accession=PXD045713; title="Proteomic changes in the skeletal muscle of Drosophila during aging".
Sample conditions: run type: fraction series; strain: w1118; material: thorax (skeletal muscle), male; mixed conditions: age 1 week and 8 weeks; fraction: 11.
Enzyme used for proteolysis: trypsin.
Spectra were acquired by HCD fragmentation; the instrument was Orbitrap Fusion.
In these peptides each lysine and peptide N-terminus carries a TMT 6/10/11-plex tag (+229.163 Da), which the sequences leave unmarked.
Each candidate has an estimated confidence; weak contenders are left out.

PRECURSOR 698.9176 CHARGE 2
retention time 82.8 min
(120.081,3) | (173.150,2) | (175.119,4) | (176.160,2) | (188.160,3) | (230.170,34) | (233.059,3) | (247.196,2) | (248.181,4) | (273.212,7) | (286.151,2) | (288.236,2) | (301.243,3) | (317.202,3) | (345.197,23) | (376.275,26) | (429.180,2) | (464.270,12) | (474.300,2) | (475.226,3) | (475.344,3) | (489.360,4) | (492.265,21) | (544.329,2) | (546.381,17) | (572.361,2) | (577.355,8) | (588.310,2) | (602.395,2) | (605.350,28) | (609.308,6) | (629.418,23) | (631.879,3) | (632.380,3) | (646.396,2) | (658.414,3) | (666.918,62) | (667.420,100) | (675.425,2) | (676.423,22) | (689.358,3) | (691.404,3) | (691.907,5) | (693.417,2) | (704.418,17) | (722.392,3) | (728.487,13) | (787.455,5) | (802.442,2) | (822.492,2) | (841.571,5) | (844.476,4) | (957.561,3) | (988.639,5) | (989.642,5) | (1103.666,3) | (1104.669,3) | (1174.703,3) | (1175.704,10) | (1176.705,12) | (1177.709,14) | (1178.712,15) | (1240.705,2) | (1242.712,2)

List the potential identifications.
DFLVM(+15.99)GLK
Confidence: near certain, 99%

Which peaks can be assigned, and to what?
- imm. F, 120.081
- tag ion, 230.170
- a1, 317.202
- b1, 345.197
- y1, 376.275
- a2, 464.270
- y2, 489.360
- b2, 492.265
- y3, 546.381
- a3, 577.355
- b3, 605.350
- y4-64, 629.418
- prec-64(2+), 666.918
- prec-64(2+)+i, 667.420
- a4, 676.423
- y4, 693.417
- b4, 704.418
- y5-64, 728.487
- b5-64, 787.455
- y6-64, 841.571
- b6-64, 844.476
- b7-64, 957.561
- y7-64, 988.639
- y7-64+i, 989.642